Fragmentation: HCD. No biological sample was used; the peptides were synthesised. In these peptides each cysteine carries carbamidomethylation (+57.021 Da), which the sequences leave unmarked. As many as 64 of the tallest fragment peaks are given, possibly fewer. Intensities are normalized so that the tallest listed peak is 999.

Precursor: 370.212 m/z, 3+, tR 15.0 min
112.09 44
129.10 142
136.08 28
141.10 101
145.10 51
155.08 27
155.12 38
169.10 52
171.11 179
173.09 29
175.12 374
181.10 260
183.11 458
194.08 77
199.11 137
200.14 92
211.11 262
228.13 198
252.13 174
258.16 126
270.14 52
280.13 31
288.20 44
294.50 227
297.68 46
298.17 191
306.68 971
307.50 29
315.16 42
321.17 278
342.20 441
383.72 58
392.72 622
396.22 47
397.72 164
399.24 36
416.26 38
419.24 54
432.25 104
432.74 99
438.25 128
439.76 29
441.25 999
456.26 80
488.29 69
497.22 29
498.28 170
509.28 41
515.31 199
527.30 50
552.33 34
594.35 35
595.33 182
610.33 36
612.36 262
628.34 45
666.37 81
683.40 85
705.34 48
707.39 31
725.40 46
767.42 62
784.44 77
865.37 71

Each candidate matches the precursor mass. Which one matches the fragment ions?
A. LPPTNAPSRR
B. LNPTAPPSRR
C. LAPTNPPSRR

It's B: LNPTAPPSRR. How many b and y ions match? 4 for A, 12 for B and 6 for C.

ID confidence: near certain
Peak annotations: 441.25: y8 2+, 306.68: y5 2+, 392.72: y7 2+, 342.20: y6 2+, 175.12: y1, 612.36: y5, 211.11: b2-NH3, 181.10: int(PT-H2O), 294.50: y8 3+, 515.31: y4, 228.13: b2, 298.17: y5-NH3 2+, 595.33: y5-NH3, 171.11: int(PT-CO), 252.13: int(PTA-H2O), 498.28: y9 2+, 199.11: int(PT), 438.25: int(PPSR), 258.16: y4 2+, 432.25: y8-H2O 2+, 141.10: int(AP-CO), 432.74: y8-NH3 2+, 200.14: a2, 683.40: y6, 666.37: y6-NH3, 784.44: y7, 767.42: y7-NH3, 383.72: y7-H2O 2+, 169.10: int(AP), 270.14: int(PTA), 145.10: int(TA-CO), 297.68: y5-H2O 2+, 112.09: R-NH3 immonium, 594.35: y5-H2O, 173.09: int(TA), 155.08: int(TA-H2O)